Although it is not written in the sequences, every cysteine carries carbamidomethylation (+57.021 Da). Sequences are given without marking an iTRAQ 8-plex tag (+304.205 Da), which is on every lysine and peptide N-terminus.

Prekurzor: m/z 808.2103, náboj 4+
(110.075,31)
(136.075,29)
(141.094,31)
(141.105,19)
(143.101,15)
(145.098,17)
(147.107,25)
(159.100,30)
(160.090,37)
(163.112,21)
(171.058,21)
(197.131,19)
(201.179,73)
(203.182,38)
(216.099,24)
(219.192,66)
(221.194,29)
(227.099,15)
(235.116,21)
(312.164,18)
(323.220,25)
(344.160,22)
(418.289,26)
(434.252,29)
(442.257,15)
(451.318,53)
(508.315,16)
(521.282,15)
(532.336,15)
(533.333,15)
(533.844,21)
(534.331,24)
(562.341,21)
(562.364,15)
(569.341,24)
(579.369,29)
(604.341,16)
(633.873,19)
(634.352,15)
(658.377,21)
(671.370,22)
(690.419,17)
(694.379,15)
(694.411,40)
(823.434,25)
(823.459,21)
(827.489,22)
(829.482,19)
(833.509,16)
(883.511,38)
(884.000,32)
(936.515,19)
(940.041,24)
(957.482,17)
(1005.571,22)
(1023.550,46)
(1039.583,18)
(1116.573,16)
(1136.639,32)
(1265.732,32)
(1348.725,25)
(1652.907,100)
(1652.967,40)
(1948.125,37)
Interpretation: ESLKAELGTDLLSQLSLEDQK
Estimated confidence: 0.99
Mods: only the fixed ones
Precursor error: -3.1 ppm
Explained intensity: 34%
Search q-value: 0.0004
Species: Mus musculus
Precursor neutral mass: 3228.812 Da
Residues whose order the peaks leave open: L3-K4, A5-E6, G8-D10, S13-Q14
Interpreted peaks: 434.25 b1, 451.32 y1, 521.28 b2, 533.84 b4(2+), 562.34 y2-17, 579.37 y2, 633.87 b6(2+), 690.42 b7(2+), 694.41 y3, 823.43 y4, 883.51 b11(2+), 936.52 y5, 940.04 b12(2+), 1005.57 y6-18, 1023.55 y6, 1136.64 y7, 1652.91 b10, 1948.13 b13-18

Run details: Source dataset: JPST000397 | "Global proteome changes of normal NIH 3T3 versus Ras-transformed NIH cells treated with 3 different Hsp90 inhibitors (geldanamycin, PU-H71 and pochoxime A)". The sample under study is from Mus musculus. The sample: material: cultured fibroblast cells; time: 24 h treatment; medium: DMEM with 10% fetal bovine serum; mixed in run: normal NIH-3T3 and Ras-transformed NIH-3T3 cells treated with vehicle (DMSO), geldanamycin, PU-H71 or pochoxime A. Enzymatic digestion was performed using trypsin. Spectra were acquired on TripleTOF 5600.